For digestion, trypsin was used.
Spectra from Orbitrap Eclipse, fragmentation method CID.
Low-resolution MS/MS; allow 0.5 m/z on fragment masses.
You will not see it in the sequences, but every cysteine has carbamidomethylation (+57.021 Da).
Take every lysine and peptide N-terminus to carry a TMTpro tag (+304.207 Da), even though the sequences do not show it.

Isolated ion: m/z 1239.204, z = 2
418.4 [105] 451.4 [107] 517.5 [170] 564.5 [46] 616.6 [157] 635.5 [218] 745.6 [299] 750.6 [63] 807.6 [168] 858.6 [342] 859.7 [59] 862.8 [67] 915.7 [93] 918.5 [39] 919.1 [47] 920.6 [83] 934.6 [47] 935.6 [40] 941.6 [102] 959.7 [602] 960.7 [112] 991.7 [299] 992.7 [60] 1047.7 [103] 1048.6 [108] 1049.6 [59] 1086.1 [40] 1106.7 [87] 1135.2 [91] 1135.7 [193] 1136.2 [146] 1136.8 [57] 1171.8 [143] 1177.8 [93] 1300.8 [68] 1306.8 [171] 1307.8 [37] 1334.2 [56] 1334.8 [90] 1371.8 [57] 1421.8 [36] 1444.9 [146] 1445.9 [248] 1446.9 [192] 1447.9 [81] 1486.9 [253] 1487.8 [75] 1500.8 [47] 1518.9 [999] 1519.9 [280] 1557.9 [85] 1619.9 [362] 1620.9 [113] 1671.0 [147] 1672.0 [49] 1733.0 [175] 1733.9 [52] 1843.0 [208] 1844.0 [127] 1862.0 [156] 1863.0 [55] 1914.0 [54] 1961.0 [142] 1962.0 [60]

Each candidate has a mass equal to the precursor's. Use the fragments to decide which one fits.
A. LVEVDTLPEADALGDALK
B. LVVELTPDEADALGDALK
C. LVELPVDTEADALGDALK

(B)

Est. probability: 0.99
Peaks accounted for: y12 = 1518.9, b6 = 959.7, y13 = 1619.9, b5 = 858.6, b4 = 745.6, y7 = 991.7, y12 13C = 1519.9, b11 = 1486.9, y3 = 635.5, b15 = 1843.0, y14 = 1733.0, y10 = 1306.8, b2 = 517.5, y5 = 807.6, b3 = 616.6, y15 = 1862.0, b13 = 1671.0, b8 = 1171.8, y16 = 1961.0, y13 13C = 1620.9, b6 13C = 960.7, y1 = 451.4, b1 = 418.4, b6-H2O = 941.6, y9 = 1177.8, y8 = 1106.7, b12 = 1557.9, y6 = 920.6, b11 13C = 1487.8, b9 = 1300.8, y4 = 750.6, y7 13C = 992.7, y16 13C = 1962.0, b5 13C = 859.7, b10 = 1371.8, y15 13C = 1863.0, b16 = 1914.0, y14 13C = 1733.9, b13 13C = 1672.0, y12-H2O = 1500.8, y2 = 564.5, y10 13C = 1307.8, y11 = 1421.8